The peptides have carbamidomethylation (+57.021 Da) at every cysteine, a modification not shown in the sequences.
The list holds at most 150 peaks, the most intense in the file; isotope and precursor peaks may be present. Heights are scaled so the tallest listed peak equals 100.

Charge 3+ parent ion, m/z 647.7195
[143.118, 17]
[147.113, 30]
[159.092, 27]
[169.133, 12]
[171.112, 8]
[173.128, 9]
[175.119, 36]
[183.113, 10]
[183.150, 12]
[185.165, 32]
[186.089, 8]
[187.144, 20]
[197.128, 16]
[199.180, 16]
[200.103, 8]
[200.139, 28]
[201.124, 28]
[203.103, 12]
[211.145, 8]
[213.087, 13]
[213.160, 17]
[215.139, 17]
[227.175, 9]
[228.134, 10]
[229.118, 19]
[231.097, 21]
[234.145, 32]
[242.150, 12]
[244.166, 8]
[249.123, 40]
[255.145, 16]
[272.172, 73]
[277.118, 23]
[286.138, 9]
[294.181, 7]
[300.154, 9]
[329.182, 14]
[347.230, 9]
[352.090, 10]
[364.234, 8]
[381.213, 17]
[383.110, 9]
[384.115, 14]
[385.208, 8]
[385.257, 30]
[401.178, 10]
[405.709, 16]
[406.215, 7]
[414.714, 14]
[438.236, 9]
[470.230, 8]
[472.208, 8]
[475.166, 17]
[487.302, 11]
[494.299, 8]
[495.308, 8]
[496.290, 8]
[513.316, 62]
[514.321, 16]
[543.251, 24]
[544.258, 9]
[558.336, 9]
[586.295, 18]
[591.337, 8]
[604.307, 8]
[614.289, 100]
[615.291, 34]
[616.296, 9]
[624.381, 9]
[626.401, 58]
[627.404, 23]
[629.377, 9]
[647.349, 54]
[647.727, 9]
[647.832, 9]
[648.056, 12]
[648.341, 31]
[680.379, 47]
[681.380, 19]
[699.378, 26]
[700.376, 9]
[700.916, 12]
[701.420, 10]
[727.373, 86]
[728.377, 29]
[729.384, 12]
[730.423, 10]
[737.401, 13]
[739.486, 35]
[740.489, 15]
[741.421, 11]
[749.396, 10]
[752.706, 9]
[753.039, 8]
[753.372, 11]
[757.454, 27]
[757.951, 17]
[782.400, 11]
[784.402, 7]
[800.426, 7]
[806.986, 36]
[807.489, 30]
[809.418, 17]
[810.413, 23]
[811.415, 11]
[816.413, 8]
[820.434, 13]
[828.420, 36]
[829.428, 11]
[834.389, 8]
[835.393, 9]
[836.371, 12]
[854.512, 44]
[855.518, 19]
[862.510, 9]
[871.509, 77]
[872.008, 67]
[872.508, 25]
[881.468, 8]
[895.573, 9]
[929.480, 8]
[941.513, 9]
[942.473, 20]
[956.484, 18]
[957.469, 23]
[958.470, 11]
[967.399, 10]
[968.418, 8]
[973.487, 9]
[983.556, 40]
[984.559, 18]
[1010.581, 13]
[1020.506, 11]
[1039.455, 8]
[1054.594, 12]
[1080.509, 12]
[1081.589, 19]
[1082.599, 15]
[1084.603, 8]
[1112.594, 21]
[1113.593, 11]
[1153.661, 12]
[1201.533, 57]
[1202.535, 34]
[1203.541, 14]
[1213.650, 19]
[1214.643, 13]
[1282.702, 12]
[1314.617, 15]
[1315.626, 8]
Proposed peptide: AKEVITNRDILVELLSK
Confidence: 99%
Could also be: nothing close
Modifications: none; Precursor error: +3.1 ppm; Matched intensity: 18%; Measured neutral mass: 1940.137 Da
Peak labels: 147.113: y1; 234.145: y2; 347.230: y3; 700.916: y12 2+; 757.454: y13 2+; 806.986: y14 2+; 871.509: y15 2+; 200.139: b2; 329.182: b3; 741.421: b13 2+; 854.512: b15 2+; 862.510: y15-H2O 2+; 183.113: b2-NH3; 624.381: b6-H2O; 701.420: y12 2+ isotope; 757.951: y13 2+ isotope; 807.489: y14 2+ isotope; 872.008: y15 2+ isotope; 872.508: y15 2+ 2nd isotope
Probably mixed in: REDAAAITEEDLLQIPR, 3+, precursor 647.34. Ions: 175.119: y1; 272.172: y2; 385.257: y3; 401.178: b3; 513.316: y4; 543.251: b5; 614.289: b6; 626.401: y5; 727.373: b7; 739.486: y6; 828.420: b8; 957.469: b9; 983.556: y8; 1112.594: y9; 1201.533: b11; 1213.650: y10; 1314.617: b12

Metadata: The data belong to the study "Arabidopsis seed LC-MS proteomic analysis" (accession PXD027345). The sample under study is from Arabidopsis thaliana. Experimental condition: strain: Columbia-0; material: germinating seeds; genotype: wild type; extract: total protein, chloroform/methanol precipitation, tryptic digest. For digestion, trypsin was used. Data were collected with HCD fragmentation on Q Exactive HF.